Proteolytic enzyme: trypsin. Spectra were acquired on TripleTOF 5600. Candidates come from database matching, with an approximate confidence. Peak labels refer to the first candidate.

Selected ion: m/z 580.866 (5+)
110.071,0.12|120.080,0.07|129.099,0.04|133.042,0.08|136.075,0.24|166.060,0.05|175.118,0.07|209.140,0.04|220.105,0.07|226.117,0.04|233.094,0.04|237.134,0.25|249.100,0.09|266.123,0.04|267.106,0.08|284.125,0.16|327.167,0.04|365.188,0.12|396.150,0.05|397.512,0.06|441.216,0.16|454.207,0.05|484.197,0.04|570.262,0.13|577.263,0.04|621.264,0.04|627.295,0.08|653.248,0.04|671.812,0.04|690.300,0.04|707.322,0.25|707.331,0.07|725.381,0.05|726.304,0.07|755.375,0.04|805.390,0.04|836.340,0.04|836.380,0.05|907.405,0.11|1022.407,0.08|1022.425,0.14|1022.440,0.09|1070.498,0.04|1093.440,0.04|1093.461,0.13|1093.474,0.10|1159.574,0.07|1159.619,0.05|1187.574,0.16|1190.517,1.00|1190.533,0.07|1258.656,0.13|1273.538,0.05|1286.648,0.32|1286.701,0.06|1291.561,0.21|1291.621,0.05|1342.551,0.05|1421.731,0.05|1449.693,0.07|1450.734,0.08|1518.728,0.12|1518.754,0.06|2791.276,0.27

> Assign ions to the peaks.
175.118  y1+
441.216  y3+
570.262  y4+
707.322  y5+
836.380  y6+
907.405  y7+
454.207  y7++
1022.425  y8+
1093.461  y9+
1190.517  y10+
397.512  y10+++
1291.561  y11+
726.304  y12++
237.134  b2+
365.188  b3+
627.295  b5+
755.375  b6+
1187.574  b10+
1286.648  b11+
1449.693  b12+
805.390  b13++
690.300  y5-NH3+
1273.538  y11-H2O+
209.140  a2+
1258.656  a11+
577.263  precursor-H2O^5
266.123  int(HQ)
267.106  int(EH)
284.125  int(PAD)
396.150  int(EHE)
621.264  int(PADAEH)
110.071  Imm-H
120.080  Imm-F
133.042  Imm-C(cam)
136.075  Imm-Y

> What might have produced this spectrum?
VHQFDKVEGFVYC(+57.02)TPADAEHEHER (99%)